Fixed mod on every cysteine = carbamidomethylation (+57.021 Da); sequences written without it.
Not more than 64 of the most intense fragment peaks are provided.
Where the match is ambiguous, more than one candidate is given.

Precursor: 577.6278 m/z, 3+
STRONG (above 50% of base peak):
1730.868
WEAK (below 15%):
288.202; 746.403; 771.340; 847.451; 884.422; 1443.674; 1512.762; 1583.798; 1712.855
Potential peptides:
1. FAGDKDHLTK(hib)EDLR [weak, 40%]
Precursor neutral mass: 1729.862 Da
Identified fragments: 288.202 is y2 | 746.403 is y5 | 847.451 is y6 | 1512.762 is y12 | 1583.798 is y13 | 771.340 is b7 | 884.422 is b8 | 1443.674 is b12 | 1730.868 is p

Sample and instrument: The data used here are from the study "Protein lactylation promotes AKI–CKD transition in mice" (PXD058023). The sample was obtained from Mus musculus. The sample: material: kidney. Proteolytic enzyme: trypsin. Run on timsTOF Pro. Fragment m/z values are singly charged equivalents where a charge could be assigned, and as recorded otherwise.